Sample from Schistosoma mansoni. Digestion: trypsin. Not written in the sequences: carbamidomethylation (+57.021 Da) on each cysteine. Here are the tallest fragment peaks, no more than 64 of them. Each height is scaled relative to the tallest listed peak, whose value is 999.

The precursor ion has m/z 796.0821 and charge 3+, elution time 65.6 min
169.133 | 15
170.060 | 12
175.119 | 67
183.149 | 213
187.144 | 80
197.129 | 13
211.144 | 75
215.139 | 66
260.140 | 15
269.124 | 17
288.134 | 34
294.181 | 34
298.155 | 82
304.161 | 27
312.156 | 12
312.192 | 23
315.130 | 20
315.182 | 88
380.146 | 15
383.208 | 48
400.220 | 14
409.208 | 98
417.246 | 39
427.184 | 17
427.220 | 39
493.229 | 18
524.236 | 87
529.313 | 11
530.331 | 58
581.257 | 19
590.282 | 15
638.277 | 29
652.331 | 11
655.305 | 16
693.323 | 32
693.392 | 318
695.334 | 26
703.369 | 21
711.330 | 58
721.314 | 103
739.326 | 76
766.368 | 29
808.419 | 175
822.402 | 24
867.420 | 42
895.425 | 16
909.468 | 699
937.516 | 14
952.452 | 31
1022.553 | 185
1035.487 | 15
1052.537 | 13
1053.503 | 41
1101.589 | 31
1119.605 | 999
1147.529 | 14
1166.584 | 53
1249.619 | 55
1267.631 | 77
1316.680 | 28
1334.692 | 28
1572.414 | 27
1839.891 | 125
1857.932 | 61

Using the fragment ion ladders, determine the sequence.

Taking the precursor at m/z 796.0821 with its charge of 3+, we get a neutral mass of 2385.224 Da.

y ions: C-terminus first, starting mass water plus a proton (19.018):
y1 175.119: +156.101 = R
y2 304.161: +129.042 = E
y3 417.246: +113.085 = L/I
y4 530.331: +113.085 = L/I
y5 693.392: +163.061 = Y
y6 808.419: +115.027 = D
y7 909.468: +101.049 = T
y8 1022.553: +113.085 = L/I
y9 1119.605: +97.052 = P
y? 1334.692: +215.087 = a gap that could be N + T, or Q + S
y? 1857.932: +523.240 = residues left unassigned
Remaining mass between the last y ion and MH+: 528.30 = residues left unassigned

Here is the b series, read from the N-terminus and starting from a proton (1.007):
b2 215.139: +214.132 = a gap that could be L/I + T
b4 529.313: +314.174 = a gap that could be K + W
b? 937.516: +408.203 = residues left unassigned
b? 1052.537: +115.021 = D
b? 1166.584: +114.047 = tentatively N, or G + G
b? 1267.631: +101.047 = T

From these steps alone: <gap 214.132><gap 314.174><gap 408.203>D<gap 114.047>TPLTDYLLER. Mass does not tell L from I, so L stands for either.

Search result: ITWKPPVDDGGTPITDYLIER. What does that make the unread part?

Gap 214.132 -> IT (214.132)
Gap 314.174 -> WK (314.174)
Gap 408.203 -> PPVD (408.201)
Gap 114.047 -> GG (114.043)
The whole peptide comes to 2385.222 Da, against 2385.224 measured.

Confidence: near certain
Peaks accounted for:
175.12 → y1
183.15 → internal-PI-CO
187.14 → a2
197.13 → b2-H2O
211.14 → internal-PI
215.14 → b2
260.14 → internal-TW-CO
288.13 → internal-TW
294.18 → internal-PPV
304.16 → y2
312.16 → internal-PVD
312.19 → internal-TPI
315.18 → internal-WK
380.15 → internal-TDY
383.21 → b3-H2O
400.22 → y3-NH3
409.21 → internal-PPVD
417.25 → y3
427.18 → internal-PVDD
427.22 → internal-PITD
493.23 → internal-ITDY
524.24 → internal-PPVDD
529.31 → b4
530.33 → y4
581.26 → internal-PPVDDG
590.28 → internal-PITDY
693.39 → y5
703.37 → internal-PITDYL
808.42 → y6
909.47 → y7
937.52 → b8
1022.55 → y8
1052.54 → b9
1101.59 → y9-H2O
1119.61 → y9
1166.58 → b11
1249.62 → b12-H2O
1267.63 → b12
1316.68 → y12-H2O
1334.69 → y12
1839.89 → b17-NH3
1857.93 → y17